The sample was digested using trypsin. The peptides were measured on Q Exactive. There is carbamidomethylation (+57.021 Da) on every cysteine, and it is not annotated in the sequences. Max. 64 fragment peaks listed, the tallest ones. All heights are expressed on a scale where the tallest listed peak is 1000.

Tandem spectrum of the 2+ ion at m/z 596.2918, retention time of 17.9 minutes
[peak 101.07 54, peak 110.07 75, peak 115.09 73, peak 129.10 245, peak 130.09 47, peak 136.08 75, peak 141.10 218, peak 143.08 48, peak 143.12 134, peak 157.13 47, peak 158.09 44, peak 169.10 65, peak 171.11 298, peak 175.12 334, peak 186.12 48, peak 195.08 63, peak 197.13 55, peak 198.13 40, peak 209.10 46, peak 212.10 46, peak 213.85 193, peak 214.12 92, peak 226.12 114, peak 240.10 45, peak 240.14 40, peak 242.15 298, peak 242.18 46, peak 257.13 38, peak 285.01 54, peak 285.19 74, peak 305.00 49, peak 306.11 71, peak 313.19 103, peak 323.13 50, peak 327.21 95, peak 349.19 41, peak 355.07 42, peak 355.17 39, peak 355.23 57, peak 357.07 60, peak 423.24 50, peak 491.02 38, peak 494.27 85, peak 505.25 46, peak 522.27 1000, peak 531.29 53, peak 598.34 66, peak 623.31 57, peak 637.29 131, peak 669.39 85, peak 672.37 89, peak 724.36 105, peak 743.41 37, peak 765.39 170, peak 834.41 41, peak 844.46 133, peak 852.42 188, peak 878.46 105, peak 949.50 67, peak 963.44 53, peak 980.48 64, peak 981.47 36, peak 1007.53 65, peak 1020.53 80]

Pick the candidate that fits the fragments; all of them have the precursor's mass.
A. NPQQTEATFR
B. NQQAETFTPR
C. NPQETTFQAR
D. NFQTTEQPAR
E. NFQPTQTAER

NPQQTEATFR, option A. b and y ions that find a matching peak: 8 for A, 1 for B, 4 for C, 1 for D and 1 for E.

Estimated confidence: 99%
Fragment matches: {"Q immonium": 101.07, "y1-NH3": 158.09, "y1": 175.12, "b2-NH3": 195.08, "b2": 212.10, "b3-NH3": 323.13, "y3": 423.24, "y4": 494.27, "y5": 623.31, "y6": 724.36, "y7-H2O": 834.41, "y7": 852.42, "y8-NH3": 963.44, "y8": 980.48}
Probable co-eluting peptide: VAAALKDPSYR, 2+, precursor 595.83. Ions: b2 171.11, b3 242.15, b4 313.19, y4 522.27, y5 637.29, y6 765.39